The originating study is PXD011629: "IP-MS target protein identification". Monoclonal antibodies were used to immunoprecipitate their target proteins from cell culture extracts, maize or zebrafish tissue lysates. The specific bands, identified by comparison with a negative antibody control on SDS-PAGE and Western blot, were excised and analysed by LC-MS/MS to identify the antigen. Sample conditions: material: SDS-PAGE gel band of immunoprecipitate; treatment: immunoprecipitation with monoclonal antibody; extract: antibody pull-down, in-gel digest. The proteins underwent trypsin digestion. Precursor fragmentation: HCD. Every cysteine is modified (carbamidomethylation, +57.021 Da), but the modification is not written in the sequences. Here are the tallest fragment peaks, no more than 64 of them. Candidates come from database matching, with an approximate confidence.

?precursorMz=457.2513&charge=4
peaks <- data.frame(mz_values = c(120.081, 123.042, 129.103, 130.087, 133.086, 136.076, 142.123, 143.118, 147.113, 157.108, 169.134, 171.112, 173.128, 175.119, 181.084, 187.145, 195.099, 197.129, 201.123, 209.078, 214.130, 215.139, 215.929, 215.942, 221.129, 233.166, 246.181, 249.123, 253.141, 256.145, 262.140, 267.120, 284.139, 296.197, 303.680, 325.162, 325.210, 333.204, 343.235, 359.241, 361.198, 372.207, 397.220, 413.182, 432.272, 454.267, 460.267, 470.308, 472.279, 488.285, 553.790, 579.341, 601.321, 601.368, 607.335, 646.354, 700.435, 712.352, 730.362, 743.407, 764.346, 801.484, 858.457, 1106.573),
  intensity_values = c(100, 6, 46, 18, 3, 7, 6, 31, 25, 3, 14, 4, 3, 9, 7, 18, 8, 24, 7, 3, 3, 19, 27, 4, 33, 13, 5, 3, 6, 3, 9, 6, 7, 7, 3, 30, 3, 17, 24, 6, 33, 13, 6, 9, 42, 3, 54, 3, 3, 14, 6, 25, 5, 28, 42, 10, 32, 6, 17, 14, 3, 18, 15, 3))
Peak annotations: 120.08 is immonium F, 129.10 is y1-H2O, 130.09 is y1-NH3, 147.11 is y1, 214.13 is b2, 246.18 is y2, 333.20 is a3, 343.24 is y3, 361.20 is b3, 432.27 is a4, 454.27 is y4-H2O, 460.27 is b4, 472.28 is y4, 553.79 is y9++, 579.34 is a5, 601.32 is y5, 607.34 is b5, 712.35 is y6-H2O, 730.36 is y6, 858.46 is y7, 1106.57 is y9
Best candidate: RGFVFITFKEEEPVK (99%)
Modifications: none
Formula: C87H132N20O23
Precursor error: -0.7 ppm
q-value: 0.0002
Source protein: Heterogeneous nuclear ribonucleoprotein A/B (HNRNPAB, Q99729)
Residues: 195-209
Order not shown by the fragments: R1-G2, T7-F8
Likely co-fragmented peptide: ITVLEALR/2 at m/z 457.79, with 175.12 is y1, 215.14 is b2, 359.24 is y3, 488.29 is y4, 601.37 is y5, 700.44 is y6, 801.48 is y7